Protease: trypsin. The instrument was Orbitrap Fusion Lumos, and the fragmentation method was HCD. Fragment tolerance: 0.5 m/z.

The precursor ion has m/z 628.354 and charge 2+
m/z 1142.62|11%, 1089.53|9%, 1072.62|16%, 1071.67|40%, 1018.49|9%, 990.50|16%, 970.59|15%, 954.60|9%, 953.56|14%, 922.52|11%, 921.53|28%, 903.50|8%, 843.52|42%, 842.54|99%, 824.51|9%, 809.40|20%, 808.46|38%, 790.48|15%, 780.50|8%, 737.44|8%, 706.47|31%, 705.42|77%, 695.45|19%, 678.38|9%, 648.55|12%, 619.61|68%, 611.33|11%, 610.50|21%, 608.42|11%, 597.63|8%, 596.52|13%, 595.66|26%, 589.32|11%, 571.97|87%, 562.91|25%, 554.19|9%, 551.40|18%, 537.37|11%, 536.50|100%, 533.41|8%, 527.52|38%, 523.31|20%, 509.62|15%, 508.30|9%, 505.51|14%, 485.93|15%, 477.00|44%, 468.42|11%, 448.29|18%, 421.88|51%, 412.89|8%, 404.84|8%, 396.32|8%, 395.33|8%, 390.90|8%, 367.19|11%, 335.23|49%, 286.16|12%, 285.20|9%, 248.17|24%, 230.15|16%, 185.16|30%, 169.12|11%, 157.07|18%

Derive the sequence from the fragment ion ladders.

With a charge of 2+, the precursor at m/z 628.354 amounts to 1254.693 Da as a neutral molecule.

The y series goes from the C-terminus, and its starting value is water plus a proton (19.018):
y2 248.17: +229.15 = perhaps D + N, or K/Q + T (order unknown)
y3 335.23: +87.06 = S
y4 448.29: +113.06 = L/I
y6 648.55: +200.26 = perhaps A + E, or L/I + S, or T + V (order unknown)
y7 705.42: +56.87 = G
y8 842.54: +137.12 = H
y9 970.59: +128.05 = K/Q
y10 1071.67: +101.08 = T
y11 1142.62: +70.95 = A
Gap between the last y ion and the whole peptide (MH+): 113.08 = L/I

b ladder as read from the N-terminus, with a proton (1.007) as the base:
b2 185.16: +184.15 = perhaps A + L/I, or P + S (order unknown)
b3 286.16: +101.00 = T
b5 551.40: +265.24 = perhaps H + K/Q (order unknown)
b6 608.42: +57.02 = G
b7 695.45: +87.03 = S
b8 808.46: +113.01 = L/I
b9 921.53: +113.07 = L/I
MH+ - H2O - last b ion: 316.16 = perhaps C(+57.02) + R (order unknown)

Result: LAT(K/Q)HGSLLS[229.15], incomplete where a mass is shown. L stands for leucine or isoleucine, which have the same mass.

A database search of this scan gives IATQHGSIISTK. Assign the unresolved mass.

Gap 229.15 -> TK (229.143)
Whole peptide: calculated 1254.693 Da, measured 1254.693.

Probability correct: 0.99
Peak assignments: 248.17 = y2, 335.23 = y3, 448.29 = y4, 648.55 = y6, 705.42 = y7, 842.54 = y8, 421.88 = y8²⁺, 970.59 = y9, 485.93 = y9²⁺, 1071.67 = y10, 536.50 = y10²⁺, 1142.62 = y11, 571.97 = y11²⁺, 185.16 = b2, 286.16 = b3, 551.40 = b5, 608.42 = b6, 695.45 = b7, 808.46 = b8, 404.84 = b8²⁺, 921.53 = b9, 230.15 = y2-H2O, 824.51 = y8-H2O, 412.89 = y8-H2O²⁺, 953.56 = y9-NH3, 533.41 = b5-H2O, 678.38 = b7-NH3, 790.48 = b8-H2O, 903.50 = b9-H2O, 990.50 = b10-H2O, 157.07 = a2, 523.31 = a5, 780.50 = a8, 619.61 = parent-H2O²⁺, 706.47 = y7 isotope, 809.40 = b8 isotope, 843.52 = y8 isotope, 922.52 = b9 isotope, 954.60 = y9-NH3 isotope, 1072.62 = y10 isotope